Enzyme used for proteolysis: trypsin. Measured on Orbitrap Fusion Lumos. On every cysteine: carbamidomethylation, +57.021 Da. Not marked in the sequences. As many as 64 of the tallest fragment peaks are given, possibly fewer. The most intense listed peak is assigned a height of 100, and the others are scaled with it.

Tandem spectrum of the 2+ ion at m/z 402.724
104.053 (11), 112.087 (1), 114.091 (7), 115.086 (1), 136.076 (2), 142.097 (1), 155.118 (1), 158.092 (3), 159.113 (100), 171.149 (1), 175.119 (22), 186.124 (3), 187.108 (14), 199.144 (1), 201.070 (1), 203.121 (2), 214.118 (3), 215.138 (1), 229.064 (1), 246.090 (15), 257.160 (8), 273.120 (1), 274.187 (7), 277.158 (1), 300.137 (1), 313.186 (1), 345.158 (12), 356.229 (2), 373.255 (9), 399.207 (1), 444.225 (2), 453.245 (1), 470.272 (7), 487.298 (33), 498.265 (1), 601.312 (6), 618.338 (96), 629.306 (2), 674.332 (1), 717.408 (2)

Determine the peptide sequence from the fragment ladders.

Precursor at m/z 402.724 and 2+, hence neutral mass 803.433 Da.

y series from the C-terminal end, starting value H2O + H+ (19.018):
y1 175.119: +156.101 = R
y2 274.187: +99.068 = V
y3 373.255: +99.068 = V
y4 487.298: +114.043 = N
y5 618.338: +131.040 = M
y6 717.408: +99.070 = V
Remaining mass between the last y ion and MH+: 87.03 = S

The peptide SVMNVVR is the match, with a theoretical mass of 803.432 Da.

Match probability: 99%
Annotation:
M immonium: 104.053
R-NH3 immonium: 112.087
y1-NH3: 158.092
a2: 159.113
int. VV-CO: 171.149
y1: 175.119
int. NV-CO: 186.124
b2: 187.108
int. VV: 199.144
int. NV: 214.118
int. MN: 246.090
y2-NH3: 257.160
y2: 274.187
b3-H2O: 300.137
int. NVV: 313.186
int. VMN: 345.158
y3-NH3: 356.229
y3: 373.255
int. VMNV: 444.225
y4-NH3: 470.272
y4: 487.298
y5-NH3: 601.312
y5: 618.338
y6: 717.408